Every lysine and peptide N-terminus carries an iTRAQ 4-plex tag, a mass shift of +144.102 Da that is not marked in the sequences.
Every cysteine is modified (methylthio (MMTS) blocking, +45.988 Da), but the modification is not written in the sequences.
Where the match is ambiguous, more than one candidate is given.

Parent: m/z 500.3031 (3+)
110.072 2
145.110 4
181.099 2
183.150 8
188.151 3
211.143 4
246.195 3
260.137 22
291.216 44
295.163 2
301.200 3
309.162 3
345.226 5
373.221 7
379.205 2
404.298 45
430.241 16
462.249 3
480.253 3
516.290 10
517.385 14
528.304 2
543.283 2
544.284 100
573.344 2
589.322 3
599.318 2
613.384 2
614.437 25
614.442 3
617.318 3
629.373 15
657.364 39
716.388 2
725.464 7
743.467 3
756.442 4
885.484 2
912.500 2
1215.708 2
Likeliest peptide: DLGNLVEPIIK, secure, 99%
Mods: only the fixed ones
Precursor mass error: -9.0 ppm
Explained intensity: 88%
Species: Acidithiobacillus ferrooxidans
Observed mass: 1497.887 Da
Order taken from the database: none
Fragment matches:
y1: 291.216
y2: 404.298
y3: 517.385
y4: 614.437
y5: 743.467
b1: 260.137
b2: 373.221
b3: 430.241
b4: 544.284
b5: 657.364
b6: 756.442
b7: 885.484
y5-H2O: 725.464
a2: 345.226
a4: 516.290
a5: 629.373
int. PI-CO: 183.150
int. PI: 211.143
whole tag: 145.110

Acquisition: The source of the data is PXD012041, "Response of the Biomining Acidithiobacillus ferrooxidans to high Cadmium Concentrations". organism=Acidithiobacillus ferrooxidans ATCC 53993. Conditions of this sample: strain: ATCC 53993; material: cells; itraq mix: control (114), adapted to 100 mM CdSO4 (115), 60 min shock in 75 mM CdSO4 (116). Digestion protease: trypsin. Spectra from TripleTOF 5600.